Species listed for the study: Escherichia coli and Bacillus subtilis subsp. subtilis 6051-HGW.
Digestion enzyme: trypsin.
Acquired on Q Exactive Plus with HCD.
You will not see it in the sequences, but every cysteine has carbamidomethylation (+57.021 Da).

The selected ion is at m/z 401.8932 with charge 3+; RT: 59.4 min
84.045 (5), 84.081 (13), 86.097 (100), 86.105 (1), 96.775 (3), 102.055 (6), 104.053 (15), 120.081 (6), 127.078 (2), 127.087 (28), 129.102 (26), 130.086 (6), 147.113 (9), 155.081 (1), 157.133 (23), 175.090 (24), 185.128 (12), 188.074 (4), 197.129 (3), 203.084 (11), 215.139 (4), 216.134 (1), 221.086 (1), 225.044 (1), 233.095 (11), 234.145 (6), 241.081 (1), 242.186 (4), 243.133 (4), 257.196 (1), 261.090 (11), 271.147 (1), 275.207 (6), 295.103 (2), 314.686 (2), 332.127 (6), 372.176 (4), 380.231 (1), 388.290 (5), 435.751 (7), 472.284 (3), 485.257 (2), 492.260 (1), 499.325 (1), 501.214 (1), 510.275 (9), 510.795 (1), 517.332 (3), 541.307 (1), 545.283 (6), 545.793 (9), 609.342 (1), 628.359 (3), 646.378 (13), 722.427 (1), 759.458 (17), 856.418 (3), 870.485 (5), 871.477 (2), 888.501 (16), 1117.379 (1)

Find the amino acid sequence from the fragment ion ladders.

The precursor is at m/z 401.8932, its charge is 3+, and its neutral mass is 1202.658 Da.

y ions read from the C-terminal end; the starting point is water plus a proton (19.018):
y1 147.113: +128.095 = K
y2 275.207: +128.094 = K
y3 388.290: +113.083 = L/I
y4 517.332: +129.042 = E
y5 646.378: +129.046 = E
y6 759.458: +113.080 = L/I
y7 888.501: +129.043 = E
Delta mass, final y ion to intact peptide (MH+): 315.16 = residues not identified by this step

From these steps alone: [315.16 Da]ELEELKK. L stands for leucine or isoleucine, which have the same mass.

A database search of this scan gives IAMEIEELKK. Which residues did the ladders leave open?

Gap 315.16 -> IAM (315.162)
Calculated mass 1202.658 Da; observed 1202.658 Da.

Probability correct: 99%
Matched peaks: 147.113 -> y1, 275.207 -> y2, 388.290 -> y3, 517.332 -> y4, 646.378 -> y5, 759.458 -> y6, 380.231 -> y6^2, 888.501 -> y7, 510.275 -> y8^2, 545.793 -> y9^2, 185.128 -> b2, 129.102 -> y1-18, 130.086 -> y1-17, 257.196 -> y2-18, 499.325 -> y4-18, 628.359 -> y5-18, 314.686 -> y5-18^2, 870.485 -> y7-18, 871.477 -> y7-17, 435.751 -> y7-18^2, 157.133 -> a2, 175.090 -> AM-28 internal, 203.084 -> AM internal, 215.139 -> EI-28 internal, 233.095 -> ME-28 internal, 242.186 -> LK internal, 243.133 -> EI internal, 261.090 -> ME internal, 332.127 -> AME internal, 372.176 -> EIE internal, 485.257 -> IEEL internal, 501.214 -> EIEE internal, 84.045 -> immonium E-18, 84.081 -> immonium K-17, 86.097 -> immonium L/I, 102.055 -> immonium E, 104.053 -> immonium M